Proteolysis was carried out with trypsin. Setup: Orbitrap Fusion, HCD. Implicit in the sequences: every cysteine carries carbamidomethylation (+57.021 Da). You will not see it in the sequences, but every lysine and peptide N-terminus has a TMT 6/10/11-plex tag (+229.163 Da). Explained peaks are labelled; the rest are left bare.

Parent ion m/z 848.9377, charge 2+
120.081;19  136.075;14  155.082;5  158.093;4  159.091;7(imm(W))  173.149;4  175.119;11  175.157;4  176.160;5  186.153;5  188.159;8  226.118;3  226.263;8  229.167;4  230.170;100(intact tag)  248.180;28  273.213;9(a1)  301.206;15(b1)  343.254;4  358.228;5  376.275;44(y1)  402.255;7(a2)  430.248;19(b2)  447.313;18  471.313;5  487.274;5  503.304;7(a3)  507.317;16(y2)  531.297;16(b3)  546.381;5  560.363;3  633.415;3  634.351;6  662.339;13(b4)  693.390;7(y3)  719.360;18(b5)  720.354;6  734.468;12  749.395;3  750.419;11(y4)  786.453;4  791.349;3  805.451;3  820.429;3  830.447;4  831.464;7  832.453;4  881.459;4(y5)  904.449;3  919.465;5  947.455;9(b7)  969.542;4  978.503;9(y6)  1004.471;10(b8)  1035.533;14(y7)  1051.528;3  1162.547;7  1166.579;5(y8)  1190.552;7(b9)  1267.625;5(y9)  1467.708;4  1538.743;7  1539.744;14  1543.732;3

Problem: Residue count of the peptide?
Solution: The peptide has 11 residues.

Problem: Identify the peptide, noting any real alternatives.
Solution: AETMGPMGWMK (almost certain)